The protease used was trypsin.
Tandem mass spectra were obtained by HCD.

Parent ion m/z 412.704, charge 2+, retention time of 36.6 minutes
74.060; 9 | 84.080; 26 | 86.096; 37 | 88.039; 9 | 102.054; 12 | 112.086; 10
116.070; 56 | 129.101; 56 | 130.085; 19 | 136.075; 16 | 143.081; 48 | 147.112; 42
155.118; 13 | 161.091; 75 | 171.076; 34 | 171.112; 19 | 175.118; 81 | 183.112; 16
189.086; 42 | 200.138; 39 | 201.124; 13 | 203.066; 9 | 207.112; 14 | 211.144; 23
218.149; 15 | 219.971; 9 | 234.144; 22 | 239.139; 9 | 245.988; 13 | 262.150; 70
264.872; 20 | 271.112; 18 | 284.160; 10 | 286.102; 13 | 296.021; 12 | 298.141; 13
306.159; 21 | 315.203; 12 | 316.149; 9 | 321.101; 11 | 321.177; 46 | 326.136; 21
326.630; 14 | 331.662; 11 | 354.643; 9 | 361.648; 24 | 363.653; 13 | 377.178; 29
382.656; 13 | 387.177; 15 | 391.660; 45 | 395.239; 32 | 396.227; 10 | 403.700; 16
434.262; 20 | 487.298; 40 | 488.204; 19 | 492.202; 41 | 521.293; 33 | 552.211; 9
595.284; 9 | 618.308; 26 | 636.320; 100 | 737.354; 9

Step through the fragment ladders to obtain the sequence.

For the precursor at m/z 412.704 in charge state 2+, the neutral mass is 823.393 Da.

The y series is read from the C-terminus and starts from water plus a proton (19.018):
y1 147.112: +128.094 = K
y2 234.144: +87.032 = S
y3 321.177: +87.033 = S
y4 434.262: +113.085 = L/I
y5 521.293: +87.031 = S
y6 636.320: +115.027 = D
Going from the last y ion to the whole peptide (MH+): 188.08 = a gap that may be G + M, or S + T (this step gives no order)

That gives [188.08 Da]DSLSSK; these steps do not settle the rest. L stands for leucine or isoleucine, which have the same mass.

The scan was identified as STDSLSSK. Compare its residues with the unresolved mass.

188.08: ST, 188.080 by calculation
Peptide mass: 823.392 Da (calculated).

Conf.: near certain
Peak assignments:
m/z 74.060: immonium T
m/z 84.080: immonium K-NH3
m/z 86.096: immonium L/I
m/z 88.039: immonium D
m/z 129.101: y1-H2O
m/z 130.085: y1-NH3
m/z 147.112: y1
m/z 161.091: a2
m/z 171.076: b2-H2O
m/z 189.086: b2
m/z 234.144: y2
m/z 286.102: b3-H2O
m/z 298.141: int DSL-H2O
m/z 316.149: int DSL
m/z 321.177: y3
m/z 403.700: parent-H2O++
m/z 434.262: y4
m/z 521.293: y5
m/z 618.308: y6-H2O
m/z 636.320: y6